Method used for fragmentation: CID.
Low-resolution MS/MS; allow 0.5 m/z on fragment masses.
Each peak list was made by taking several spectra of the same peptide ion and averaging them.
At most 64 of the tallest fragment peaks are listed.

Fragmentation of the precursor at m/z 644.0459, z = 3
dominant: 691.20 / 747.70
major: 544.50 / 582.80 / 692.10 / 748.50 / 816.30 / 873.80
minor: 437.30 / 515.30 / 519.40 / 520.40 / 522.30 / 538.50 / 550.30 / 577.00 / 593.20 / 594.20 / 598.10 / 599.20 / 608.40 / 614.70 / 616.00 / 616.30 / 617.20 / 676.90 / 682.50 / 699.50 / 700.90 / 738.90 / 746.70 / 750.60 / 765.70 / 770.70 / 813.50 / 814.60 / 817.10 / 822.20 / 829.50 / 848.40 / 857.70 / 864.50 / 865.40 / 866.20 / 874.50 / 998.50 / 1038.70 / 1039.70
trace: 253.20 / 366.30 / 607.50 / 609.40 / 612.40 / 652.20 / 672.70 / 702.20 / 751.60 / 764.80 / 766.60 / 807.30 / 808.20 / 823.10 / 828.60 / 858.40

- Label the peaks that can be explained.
  515.30 y4, 699.50 y6, 828.60 y7, 1038.70 y9, 598.10 y10²⁺, 691.20 y12²⁺, 747.70 y13²⁺, 816.30 y14²⁺, 544.50 y14³⁺, 873.80 y15²⁺, 582.80 y15³⁺, 437.30 b4, 550.30 b5, 765.70 b14²⁺, 822.20 b15²⁺, 874.50 b8-H2O, 1039.70 y9 13C

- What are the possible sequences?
  ALDHLSVRPLEAINLIR 0.99

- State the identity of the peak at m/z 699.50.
  The peak at m/z 699.50 is y6: the last 6 residues (AINLIR), charge 1+.